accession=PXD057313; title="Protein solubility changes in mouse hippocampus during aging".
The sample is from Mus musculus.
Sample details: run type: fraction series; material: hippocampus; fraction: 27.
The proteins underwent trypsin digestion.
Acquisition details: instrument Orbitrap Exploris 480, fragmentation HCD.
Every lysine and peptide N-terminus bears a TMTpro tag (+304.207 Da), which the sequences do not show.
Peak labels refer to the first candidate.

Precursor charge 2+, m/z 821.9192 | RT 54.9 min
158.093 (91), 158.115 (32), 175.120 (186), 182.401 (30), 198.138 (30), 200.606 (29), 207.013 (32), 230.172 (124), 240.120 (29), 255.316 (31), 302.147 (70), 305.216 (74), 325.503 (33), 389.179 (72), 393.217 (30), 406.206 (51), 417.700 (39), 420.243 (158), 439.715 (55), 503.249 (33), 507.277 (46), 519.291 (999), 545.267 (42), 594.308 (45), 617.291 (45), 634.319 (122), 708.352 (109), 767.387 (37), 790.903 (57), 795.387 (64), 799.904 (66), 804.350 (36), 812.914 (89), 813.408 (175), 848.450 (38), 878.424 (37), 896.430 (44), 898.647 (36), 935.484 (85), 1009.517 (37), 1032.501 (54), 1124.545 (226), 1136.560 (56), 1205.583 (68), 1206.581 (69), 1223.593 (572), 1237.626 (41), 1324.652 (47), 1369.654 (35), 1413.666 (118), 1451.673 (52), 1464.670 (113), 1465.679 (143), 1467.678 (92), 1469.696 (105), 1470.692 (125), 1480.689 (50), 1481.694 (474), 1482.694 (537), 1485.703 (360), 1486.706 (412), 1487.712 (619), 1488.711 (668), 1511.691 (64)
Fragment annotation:
y1-NH3: 158.093
y1: 175.120
y3-NH3: 302.147
whole tag: 305.216
y4-NH3: 389.179
y4: 406.206
b1: 420.243
b2: 507.277
y5: 519.291
b3: 594.308
y6-NH3: 617.291
y6: 634.319
b4: 708.352
a5: 767.387
b5: 795.387
p-H2O++: 812.914
p-NH3++: 813.408
y8: 848.450
b6-H2O: 878.424
b6: 896.430
y9: 935.484
b7: 1009.517
y10-NH3: 1032.501
b8: 1124.545
y11: 1136.560
y12-H2O: 1205.583
y12-H2O isotope: 1206.581
y12: 1223.593
b9: 1237.626
b10: 1324.652
Peptide candidates:
  DSSNSTLDLSGSR (0.99)
Mods: only the fixed ones; Molecular formula: C59[13C]7H112N18[15N]2O28; Theoretical neutral mass: 1641.8130 Da; Precursor mass error: +6.6 ppm; Intensity explained: 45%; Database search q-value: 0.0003; Species: Mus musculus; Precursor neutral mass: 1641.824 Da